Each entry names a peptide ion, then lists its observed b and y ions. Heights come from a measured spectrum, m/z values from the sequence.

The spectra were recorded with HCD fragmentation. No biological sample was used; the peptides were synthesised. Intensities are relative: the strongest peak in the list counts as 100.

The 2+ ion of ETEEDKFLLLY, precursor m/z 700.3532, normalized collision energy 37
182.0812=100 (y1)
231.0975=21 (b2)
295.1652=63 (y2)
360.1401=9 (b3)
489.1827=8 (b4)
604.2097=8 (b5)
732.3046=20 (b6)
879.3730=36 (b7)
992.4571=42 (b8)
1105.5411=14 (b9)

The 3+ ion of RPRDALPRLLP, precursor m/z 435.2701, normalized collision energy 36
116.0706=100 (y1)
205.6348=10 (b3++)
254.1611=33 (b2)
263.1483=92 (b4++)
298.6668=19 (b5++)
355.2088=38 (b6++)
403.7352=16 (b7++)
574.3510=46 (y10++)
595.3926=69 (y5)
779.5138=37 (y7)

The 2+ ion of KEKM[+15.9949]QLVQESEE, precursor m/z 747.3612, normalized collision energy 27
148.0604=22 (y1)
258.1448=8 (b2)
277.1030=18 (y2)
364.1351=24 (y3)
386.2398=13 (b3)
437.2468=11 (b7++)
493.1776=27 (y4)
501.2761=16 (b8++)
533.2752=8 (b4)
565.7974=55 (b9++)
609.3134=61 (b10++)
621.2362=42 (y5)
661.3338=12 (b5)
673.8347=100 (b11++)
720.3046=14 (y6)
774.4178=21 (b6)
873.4863=81 (b7)
1001.5448=38 (b8)
1130.5874=23 (b9)
1217.6195=11 (b10)

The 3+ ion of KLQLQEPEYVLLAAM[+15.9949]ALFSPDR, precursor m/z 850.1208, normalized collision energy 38
175.1190=100 (y1)
242.1863=10 (b2)
370.2449=8 (b3)
387.1987=30 (y3)
474.2307=53 (y4)
483.7664=7 (b8++)
565.2980=15 (b9++)
611.3875=15 (b5)
614.8323=25 (b10++)
621.2991=54 (y5)
671.3743=17 (b11++)
734.3832=35 (y6)
740.4301=40 (b6)
763.4349=5 (b13++)
805.4203=37 (y7)
952.4557=7 (y8)
966.5255=52 (b8)
969.4875=6 (y17++)
1023.4928=10 (y9)
1094.5299=13 (y10)
1129.5887=41 (b9)
1228.6572=40 (b10)
1341.7413=12 (b11)

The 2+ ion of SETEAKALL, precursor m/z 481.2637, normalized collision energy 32
132.1019=41 (y1)
217.0819=100 (b2)
245.1860=10 (y2)
316.2231=2 (y3)
318.1296=10 (b3)
323.6558=1 (b6++)
359.1743=1 (b7++)
373.2263=4 (y7++)
444.3181=22 (y4)
447.1722=4 (b4)
515.3552=48 (y5)
518.2093=7 (b5)
644.3978=19 (y6)
646.3043=4 (b6)
717.3414=29 (b7)
745.4454=40 (y7)
830.4254=8 (b8)

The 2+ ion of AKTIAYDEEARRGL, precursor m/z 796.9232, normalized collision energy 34
200.1394=78 (b2)
301.1870=46 (b3)
345.2245=24 (y3)
414.2711=21 (b4)
415.7276=51 (y7++)
473.2411=5 (y8++)
485.3082=12 (b5)
501.3256=5 (y4)
554.7727=9 (y9++)
572.3627=34 (y5)
590.2913=25 (y10++)
646.8333=23 (y11++)
648.3715=7 (b6)
697.3572=61 (y12++)
701.4053=21 (y6)
702.8651=26 (b12++)
731.3759=26 (b13++)
761.4046=19 (y13++)
763.3985=45 (b7)
830.4479=100 (y7)
945.4749=15 (y8)
1021.4836=8 (b9)
1092.5208=14 (b10)
1108.5382=26 (y9)
1179.5753=45 (y10)
1248.6219=5 (b11)
1292.6593=13 (y11)
1393.7070=13 (y12)

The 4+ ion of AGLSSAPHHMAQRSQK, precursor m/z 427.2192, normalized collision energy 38
129.0659=36 (b2)
147.1128=35 (y1)
362.2034=8 (y3)
374.8577=19 (y9+++)
407.2086=26 (y10+++)
429.7145=11 (b9++)
493.2534=74 (y8++)
561.7829=59 (y9++)
610.3093=82 (y10++)
645.8278=10 (y11++)
689.3439=24 (y12++)
717.4002=44 (y6)
732.8599=34 (y13++)
848.4407=66 (y7)
985.4996=100 (y8)
1122.5585=14 (y9)

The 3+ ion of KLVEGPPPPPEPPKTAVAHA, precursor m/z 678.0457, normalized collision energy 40
227.1139=35 (y2)
242.1863=5 (b2)
264.1630=2 (b5++)
298.1510=14 (y3)
312.6894=32 (b6++)
341.2547=6 (b3)
361.2158=22 (b7++)
397.2194=5 (y4)
397.7296=7 (y8++)
409.7422=4 (b8++)
446.2560=17 (y9++)
458.2686=1 (b9++)
468.2565=6 (y5)
470.2973=3 (b4)
527.3188=100 (b5)
559.3036=2 (y11++)
569.3042=12 (y6)
607.8300=11 (y12++)
624.3715=46 (b6)
656.3564=3 (y13++)
697.3992=5 (y7)
704.8828=2 (y14++)
721.4243=9 (b7)
794.4519=12 (y8)
818.4589=4 (b16++)
818.4771=4 (b8)
891.5047=32 (y9)
1020.5472=1 (y10)
1117.6000=7 (y11)
1141.6252=5 (b11)
1214.6528=9 (y12)
1311.7056=4 (y13)
1408.7583=1 (y14)

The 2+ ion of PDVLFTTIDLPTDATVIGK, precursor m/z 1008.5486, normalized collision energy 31
147.1128=3 (y1)
204.1343=14 (y2)
213.0870=46 (b2)
312.1554=100 (b3)
317.2183=17 (y3)
416.2867=8 (y4)
425.2395=42 (b4)
517.3344=7 (y5)
572.3079=24 (b5)
588.3715=11 (y6)
673.3555=10 (b6)
703.3985=4 (y7)
774.4033=7 (b7)
804.4462=4 (y8)
887.4873=2 (b8)
901.4989=44 (y9)
902.5088=22 (y17++)
1002.5142=9 (b9)
1014.5830=16 (y10)
1115.5983=3 (b10)
1129.6100=30 (y11)
1242.6940=15 (y12)
1343.7417=17 (y13)
1444.7893=22 (y14)
1591.8578=12 (y15)
1704.9418=4 (y16)